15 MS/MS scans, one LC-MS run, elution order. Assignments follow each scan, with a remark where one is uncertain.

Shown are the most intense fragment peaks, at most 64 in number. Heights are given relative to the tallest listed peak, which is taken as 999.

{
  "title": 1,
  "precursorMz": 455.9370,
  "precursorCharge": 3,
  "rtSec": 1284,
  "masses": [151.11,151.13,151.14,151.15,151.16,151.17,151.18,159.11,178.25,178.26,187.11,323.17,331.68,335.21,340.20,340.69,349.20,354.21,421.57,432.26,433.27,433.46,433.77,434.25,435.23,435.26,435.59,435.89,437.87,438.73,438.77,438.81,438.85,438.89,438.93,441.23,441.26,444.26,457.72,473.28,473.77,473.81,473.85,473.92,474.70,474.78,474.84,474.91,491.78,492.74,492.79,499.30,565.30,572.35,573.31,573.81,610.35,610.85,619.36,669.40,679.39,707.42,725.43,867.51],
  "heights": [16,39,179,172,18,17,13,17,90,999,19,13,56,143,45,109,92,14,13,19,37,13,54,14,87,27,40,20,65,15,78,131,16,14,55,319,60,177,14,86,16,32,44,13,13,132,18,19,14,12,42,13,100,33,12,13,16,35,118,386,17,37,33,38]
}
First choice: KNKQPTPVNIRA
Conf.: high
Formula: C59H104N20O17; Bonds covered: 5 of 11; Species: Homo sapiens
Ion assignments:
335.21  y6^2
340.20  b6-H2O^2
340.69  b6-NH3^2
349.20  b6^2
354.21  b3-NH3
434.25  y8^2
473.28  y4
499.30  b4
572.35  y5
610.35  y11-H2O^2
619.36  y11^2
669.40  y6
679.39  b6-H2O
867.51  y8

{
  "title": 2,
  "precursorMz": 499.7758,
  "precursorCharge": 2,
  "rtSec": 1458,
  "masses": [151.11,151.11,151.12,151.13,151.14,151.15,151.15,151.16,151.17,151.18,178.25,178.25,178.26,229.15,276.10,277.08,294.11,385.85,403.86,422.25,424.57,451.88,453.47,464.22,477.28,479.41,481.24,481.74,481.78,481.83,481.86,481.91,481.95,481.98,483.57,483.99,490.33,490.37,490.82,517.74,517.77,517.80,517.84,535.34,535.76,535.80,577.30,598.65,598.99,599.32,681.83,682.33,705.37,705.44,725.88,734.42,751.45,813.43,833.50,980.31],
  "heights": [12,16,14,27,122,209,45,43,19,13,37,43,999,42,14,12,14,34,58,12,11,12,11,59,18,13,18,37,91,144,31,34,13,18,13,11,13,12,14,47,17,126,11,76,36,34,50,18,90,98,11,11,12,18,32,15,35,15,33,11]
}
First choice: GKHVIGLQM(+15.99)
Conf.: high
Formula: C43H75N13O12S; Bonds covered: 5 of 8; Species: Homo sapiens
Ion assignments:
276.10  y2-H2O
277.08  y2-NH3
294.11  y2
422.25  b4
464.22  y4
535.34  b5
577.30  y5
705.44  b7
813.43  y7
833.50  b8

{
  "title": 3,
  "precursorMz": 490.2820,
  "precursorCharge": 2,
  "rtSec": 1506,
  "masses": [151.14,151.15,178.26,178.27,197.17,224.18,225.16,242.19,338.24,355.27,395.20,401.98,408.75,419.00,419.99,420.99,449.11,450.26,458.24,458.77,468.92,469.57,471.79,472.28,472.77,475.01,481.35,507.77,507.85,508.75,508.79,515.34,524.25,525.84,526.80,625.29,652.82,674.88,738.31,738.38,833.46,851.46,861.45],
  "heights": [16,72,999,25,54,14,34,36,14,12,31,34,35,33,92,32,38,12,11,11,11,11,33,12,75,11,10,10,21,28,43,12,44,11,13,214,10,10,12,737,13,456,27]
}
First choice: KILTERGY
Conf.: very high
Formula: C44H74N12O13; Bonds covered: 5 of 7
Ion assignments:
224.18  b2-H2O
225.16  b2-NH3
242.19  b2
338.24  b3-NH3
355.27  b3
395.20  y3
524.25  y4
625.29  y5
738.38  y6
833.46  y7-H2O
851.46  y7

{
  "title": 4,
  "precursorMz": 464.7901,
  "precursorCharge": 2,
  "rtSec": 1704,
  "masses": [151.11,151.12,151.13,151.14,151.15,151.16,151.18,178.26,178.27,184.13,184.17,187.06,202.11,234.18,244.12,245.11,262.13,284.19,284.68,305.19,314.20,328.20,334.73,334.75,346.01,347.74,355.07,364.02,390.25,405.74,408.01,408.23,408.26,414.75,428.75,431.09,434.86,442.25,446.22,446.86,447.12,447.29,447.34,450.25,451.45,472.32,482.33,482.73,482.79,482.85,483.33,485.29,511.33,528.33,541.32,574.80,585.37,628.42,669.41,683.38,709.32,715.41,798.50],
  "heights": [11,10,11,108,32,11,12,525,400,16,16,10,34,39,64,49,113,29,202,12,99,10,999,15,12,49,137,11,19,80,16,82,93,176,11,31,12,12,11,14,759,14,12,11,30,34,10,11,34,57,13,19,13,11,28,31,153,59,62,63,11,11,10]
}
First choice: none found

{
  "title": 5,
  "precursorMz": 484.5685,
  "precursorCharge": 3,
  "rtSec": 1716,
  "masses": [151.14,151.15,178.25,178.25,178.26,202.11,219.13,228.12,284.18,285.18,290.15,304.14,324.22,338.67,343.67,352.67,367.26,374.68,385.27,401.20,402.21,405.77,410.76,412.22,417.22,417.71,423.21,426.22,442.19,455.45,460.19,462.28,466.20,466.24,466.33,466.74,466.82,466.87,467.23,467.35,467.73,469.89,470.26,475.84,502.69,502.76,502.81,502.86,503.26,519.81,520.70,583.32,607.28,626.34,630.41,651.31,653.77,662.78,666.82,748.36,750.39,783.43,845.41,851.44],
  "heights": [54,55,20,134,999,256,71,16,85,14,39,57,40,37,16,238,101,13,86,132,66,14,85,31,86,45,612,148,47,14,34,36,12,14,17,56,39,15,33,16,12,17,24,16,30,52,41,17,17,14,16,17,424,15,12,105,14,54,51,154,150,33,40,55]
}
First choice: TRDYAPPPRDYT
Conf.: high
Formula: C64H94N18O21; Bonds covered: 4 of 11
Ion assignments:
304.14  b5^2
343.67  b6-H2O^2
352.67  b6^2
374.68  y6^2
401.20  b7^2
423.21  y7^2
466.24  internal PPRD
607.28  b5
651.31  y5
666.82  b11^2
748.36  y6
845.41  y7
Likely also present: GQSIHQVTV (2+, m/z 484.76): y2 219.13, y5 583.32, b7 750.39, y7 783.43, b8 851.44

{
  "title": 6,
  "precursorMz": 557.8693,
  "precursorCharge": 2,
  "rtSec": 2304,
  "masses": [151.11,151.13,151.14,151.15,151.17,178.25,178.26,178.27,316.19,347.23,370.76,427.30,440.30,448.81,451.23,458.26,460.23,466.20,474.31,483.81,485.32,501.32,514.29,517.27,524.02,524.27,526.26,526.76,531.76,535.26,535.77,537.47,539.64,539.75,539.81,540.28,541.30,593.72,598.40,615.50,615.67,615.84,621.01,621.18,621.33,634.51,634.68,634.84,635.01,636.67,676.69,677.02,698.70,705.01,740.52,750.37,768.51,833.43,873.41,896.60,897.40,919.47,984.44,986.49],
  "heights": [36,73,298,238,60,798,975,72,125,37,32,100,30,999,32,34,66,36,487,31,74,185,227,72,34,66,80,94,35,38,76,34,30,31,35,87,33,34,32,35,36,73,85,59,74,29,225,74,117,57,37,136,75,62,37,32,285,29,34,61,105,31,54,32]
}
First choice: SRIKLGLKSL
Conf.: low
Alternatives: SRIKLGIKSL (low)
The sequence fits with Ile and with Leu.
Ion assignments (first sequence):
347.23  y3
448.81  b8^2
483.81  b9-NH3^2
485.32  b4
598.40  b5
740.52  a7
768.51  b7
896.60  b8

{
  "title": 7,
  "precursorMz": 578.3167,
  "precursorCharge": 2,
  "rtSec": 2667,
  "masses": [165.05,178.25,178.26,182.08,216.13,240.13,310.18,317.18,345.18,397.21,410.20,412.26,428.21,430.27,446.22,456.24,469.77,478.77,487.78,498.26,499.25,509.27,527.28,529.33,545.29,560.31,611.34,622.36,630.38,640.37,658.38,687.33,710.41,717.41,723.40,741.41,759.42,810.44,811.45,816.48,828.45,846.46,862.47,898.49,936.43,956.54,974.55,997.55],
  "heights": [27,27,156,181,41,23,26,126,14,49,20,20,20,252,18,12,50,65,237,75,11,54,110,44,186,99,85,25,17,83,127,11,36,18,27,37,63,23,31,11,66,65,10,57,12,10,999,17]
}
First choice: ASVSTVLTSKY
Conf.: very high
Formula: C51H86N12O18; Bonds covered: 9 of 10; Species: Homo sapiens
Ion assignments:
182.08  y1
216.13  internal SK
240.13  b3-H2O
310.18  y2
317.18  a4
345.18  b4
397.21  y3
428.21  b5-H2O
430.27  internal LTSK
446.22  b5
478.77  b10-H2O^2
487.78  b10^2
498.26  y4
527.28  b6-H2O
545.29  b6
611.34  y5
630.38  a7
640.37  b7-H2O
658.38  b7
710.41  y6
741.41  b8-H2O
759.42  b8
811.45  y7
828.45  b9-H2O
846.46  b9
898.49  y8
956.54  b10-H2O
974.55  b10
997.55  y9

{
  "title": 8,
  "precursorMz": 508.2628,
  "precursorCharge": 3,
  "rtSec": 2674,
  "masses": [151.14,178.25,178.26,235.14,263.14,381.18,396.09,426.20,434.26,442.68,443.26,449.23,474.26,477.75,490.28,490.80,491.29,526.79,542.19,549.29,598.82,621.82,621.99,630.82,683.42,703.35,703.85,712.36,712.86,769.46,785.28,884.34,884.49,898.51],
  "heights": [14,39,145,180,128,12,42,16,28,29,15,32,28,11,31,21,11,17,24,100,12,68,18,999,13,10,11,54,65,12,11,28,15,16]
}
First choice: VYYTVPLVRHM(+15.99)E
Conf.: high
Formula: C70H107N17O19S; Bonds covered: 4 of 11; Species: Homo sapiens
Ion assignments:
235.14  a2
263.14  b2
426.20  b3
449.23  y7^2
549.29  y9^2
598.82  y10-CH4SO^2
621.82  y10-H2O^2
630.82  y10^2
703.35  y11-H2O^2
703.85  y11-NH3^2
712.36  y11^2
712.86  y11^2+i

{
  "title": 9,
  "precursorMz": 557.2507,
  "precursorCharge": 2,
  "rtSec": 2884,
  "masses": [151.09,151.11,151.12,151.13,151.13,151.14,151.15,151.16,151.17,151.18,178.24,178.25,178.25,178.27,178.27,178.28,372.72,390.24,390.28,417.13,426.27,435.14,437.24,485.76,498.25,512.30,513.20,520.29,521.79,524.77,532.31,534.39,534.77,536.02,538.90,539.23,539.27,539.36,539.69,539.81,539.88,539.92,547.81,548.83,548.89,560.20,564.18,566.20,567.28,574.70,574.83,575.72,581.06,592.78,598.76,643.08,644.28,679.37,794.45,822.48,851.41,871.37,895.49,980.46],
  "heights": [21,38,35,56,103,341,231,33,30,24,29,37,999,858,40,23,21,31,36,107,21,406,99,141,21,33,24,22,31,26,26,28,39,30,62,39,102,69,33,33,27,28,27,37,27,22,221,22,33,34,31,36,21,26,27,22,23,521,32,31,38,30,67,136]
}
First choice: EIPPLEGDED
Conf.: very high
Formula: C47H72N10O21; Bonds covered: 6 of 9
Ion assignments:
417.13  y4-H2O
435.14  y4
437.24  b4
532.31  b5-H2O
564.18  y5
679.37  b6
851.41  b8
871.37  y8
980.46  b9

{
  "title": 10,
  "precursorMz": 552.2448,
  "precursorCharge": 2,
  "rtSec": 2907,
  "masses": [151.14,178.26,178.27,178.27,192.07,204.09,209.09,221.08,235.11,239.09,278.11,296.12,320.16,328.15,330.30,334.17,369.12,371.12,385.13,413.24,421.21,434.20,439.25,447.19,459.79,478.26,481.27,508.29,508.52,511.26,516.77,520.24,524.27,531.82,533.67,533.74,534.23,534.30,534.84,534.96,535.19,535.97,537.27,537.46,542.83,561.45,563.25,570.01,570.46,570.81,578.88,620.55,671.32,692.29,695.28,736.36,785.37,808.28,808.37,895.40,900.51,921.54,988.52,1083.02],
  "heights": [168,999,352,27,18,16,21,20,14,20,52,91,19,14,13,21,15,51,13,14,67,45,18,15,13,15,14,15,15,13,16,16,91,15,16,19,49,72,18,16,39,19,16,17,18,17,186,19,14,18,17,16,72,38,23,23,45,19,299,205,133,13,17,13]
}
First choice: no peptide assigned

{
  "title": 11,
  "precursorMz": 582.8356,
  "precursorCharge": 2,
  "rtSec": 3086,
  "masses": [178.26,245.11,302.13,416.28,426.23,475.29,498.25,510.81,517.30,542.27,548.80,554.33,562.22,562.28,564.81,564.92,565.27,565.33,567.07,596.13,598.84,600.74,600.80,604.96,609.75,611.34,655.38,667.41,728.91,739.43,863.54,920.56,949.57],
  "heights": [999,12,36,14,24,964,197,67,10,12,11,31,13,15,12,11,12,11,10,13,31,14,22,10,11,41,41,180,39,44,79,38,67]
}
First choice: SGAPIKIPVGPE
Conf.: very high
Formula: C53H89N13O16; Bonds covered: 7 of 11; Species: Homo sapiens
Ion assignments:
245.11  y2
302.13  y3
426.23  b5
475.29  y9^2
498.25  y5
510.81  y10^2
554.33  b6
611.34  y6
667.41  b7
739.43  y7
863.54  b9
920.56  b10
949.57  y9

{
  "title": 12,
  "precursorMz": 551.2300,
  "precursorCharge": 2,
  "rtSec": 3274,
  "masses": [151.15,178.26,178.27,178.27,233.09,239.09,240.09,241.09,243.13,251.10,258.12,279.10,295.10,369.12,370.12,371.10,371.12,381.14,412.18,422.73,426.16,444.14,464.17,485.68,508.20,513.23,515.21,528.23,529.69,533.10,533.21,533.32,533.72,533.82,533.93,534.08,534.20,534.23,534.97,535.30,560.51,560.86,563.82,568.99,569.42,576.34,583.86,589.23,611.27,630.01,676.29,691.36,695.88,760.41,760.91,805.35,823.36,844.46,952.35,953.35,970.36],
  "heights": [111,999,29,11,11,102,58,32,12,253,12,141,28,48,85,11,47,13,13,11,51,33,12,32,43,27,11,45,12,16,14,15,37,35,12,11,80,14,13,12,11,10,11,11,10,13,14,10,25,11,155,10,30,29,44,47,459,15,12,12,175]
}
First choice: DYFYHDEL
Conf.: very high
Formula: C52H64N10O17; Bonds covered: 4 of 7; Species: Homo sapiens
Ion assignments:
243.13  y2-H2O
251.10  a2
279.10  b2
412.18  y6^2
426.16  b3
485.68  b7^2
513.23  y4
589.23  b4
676.29  y5
805.35  y6-H2O
823.36  y6
952.35  b7-H2O
953.35  b7-H2O+i
970.36  b7

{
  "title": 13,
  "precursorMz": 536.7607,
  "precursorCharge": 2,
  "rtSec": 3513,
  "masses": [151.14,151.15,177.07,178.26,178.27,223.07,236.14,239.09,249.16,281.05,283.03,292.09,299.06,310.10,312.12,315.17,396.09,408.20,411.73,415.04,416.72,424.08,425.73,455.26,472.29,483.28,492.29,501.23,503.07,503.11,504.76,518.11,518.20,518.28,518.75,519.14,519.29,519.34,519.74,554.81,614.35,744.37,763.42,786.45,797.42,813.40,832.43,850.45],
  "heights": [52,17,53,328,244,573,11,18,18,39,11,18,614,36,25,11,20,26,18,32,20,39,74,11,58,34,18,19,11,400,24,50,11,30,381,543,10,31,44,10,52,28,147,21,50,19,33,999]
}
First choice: no peptide assigned

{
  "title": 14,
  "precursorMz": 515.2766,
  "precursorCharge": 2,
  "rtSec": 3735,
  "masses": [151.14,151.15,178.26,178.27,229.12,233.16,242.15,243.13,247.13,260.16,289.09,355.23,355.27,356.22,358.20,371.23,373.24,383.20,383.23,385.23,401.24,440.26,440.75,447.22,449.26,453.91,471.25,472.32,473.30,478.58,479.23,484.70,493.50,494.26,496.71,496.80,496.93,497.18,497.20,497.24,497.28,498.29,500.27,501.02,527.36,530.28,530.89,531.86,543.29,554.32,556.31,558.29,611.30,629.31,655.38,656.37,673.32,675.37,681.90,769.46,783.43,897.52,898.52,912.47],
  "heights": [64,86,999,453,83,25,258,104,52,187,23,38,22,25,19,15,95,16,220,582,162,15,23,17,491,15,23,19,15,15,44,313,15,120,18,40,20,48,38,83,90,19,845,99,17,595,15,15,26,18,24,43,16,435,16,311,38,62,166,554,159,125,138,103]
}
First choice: SISIEPGVEV
Conf.: high
Formula: C45H76N10O17; Bonds covered: 4 of 9; Species: Homo sapiens
Ion assignments:
229.12  y2-H2O
247.13  y2
260.16  a3
373.24  a4
383.23  b4-H2O
401.24  b4
500.27  y5
530.28  b5
611.30  y6-H2O
629.31  y6
783.43  b8
912.47  b9

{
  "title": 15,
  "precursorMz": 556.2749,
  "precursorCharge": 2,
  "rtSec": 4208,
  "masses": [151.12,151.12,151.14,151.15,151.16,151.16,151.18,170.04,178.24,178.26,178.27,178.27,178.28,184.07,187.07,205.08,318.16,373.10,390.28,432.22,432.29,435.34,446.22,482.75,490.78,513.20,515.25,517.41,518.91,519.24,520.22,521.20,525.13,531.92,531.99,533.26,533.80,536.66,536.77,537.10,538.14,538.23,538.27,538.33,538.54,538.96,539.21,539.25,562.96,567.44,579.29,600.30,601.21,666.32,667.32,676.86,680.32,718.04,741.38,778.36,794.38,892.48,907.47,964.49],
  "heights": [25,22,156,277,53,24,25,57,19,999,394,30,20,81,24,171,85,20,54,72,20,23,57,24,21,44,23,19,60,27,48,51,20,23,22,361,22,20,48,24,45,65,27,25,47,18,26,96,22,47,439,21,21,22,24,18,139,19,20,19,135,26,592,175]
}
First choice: AVGGFFSQIGE
Conf.: very high
Formula: C51H74N12O16; Bonds covered: 6 of 10; Species: Homo sapiens
Ion assignments:
187.07  y2-H2O
205.08  y2
318.16  y3
432.22  b5
446.22  y4
515.25  y5-H2O
533.26  y5
579.29  b6
666.32  b7
680.32  y6
794.38  b8
907.47  b9
964.49  b10

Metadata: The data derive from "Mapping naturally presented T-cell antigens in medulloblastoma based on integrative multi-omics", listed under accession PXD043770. Organism of origin: Homo sapiens. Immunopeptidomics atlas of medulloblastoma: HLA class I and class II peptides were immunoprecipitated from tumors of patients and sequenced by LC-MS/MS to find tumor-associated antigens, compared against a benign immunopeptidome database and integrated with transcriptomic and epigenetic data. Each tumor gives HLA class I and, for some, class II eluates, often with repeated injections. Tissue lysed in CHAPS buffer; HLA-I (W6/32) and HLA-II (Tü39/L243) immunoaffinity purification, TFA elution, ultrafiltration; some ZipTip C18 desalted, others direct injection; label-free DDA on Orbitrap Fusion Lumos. Protease digestion: not performed. Which instrument and fragmentation? Orbitrap Fusion Lumos and CID.